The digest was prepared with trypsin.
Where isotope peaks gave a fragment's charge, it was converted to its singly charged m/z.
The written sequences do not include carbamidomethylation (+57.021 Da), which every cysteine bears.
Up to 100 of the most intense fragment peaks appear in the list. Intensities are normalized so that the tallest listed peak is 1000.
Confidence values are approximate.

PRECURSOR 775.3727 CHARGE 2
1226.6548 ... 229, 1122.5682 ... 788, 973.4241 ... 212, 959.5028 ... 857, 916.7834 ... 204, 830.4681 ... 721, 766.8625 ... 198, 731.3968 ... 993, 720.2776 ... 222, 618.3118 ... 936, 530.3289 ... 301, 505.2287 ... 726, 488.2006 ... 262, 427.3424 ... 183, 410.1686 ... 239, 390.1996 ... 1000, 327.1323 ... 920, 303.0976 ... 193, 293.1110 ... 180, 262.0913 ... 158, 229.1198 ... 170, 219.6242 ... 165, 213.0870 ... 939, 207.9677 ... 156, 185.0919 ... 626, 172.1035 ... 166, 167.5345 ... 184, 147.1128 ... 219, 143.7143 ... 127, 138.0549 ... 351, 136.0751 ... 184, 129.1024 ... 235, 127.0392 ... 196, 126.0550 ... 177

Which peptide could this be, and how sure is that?
PDNTYEVLIDNEK, very strong

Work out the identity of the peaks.
390.1996 (y3+), 731.3968 (y6+), 213.0870 (b2+), 618.3118 (y5+), 327.1323 (b3+), 959.5028 (y8+), 1122.5682 (y9+), 505.2287 (y4+), 830.4681 (y7+), 185.0919 (a2+), 488.2006 (y4-NH3+), 410.1686 (b4-H2O+), 129.1024 (y1-H2O+), 720.2776 (b6+), 147.1128 (y1+), 766.8625 (precursor-NH3++), 136.0751 (Y immonium), 229.1198 (internal-EV)

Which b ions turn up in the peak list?
b2, b3 and b6.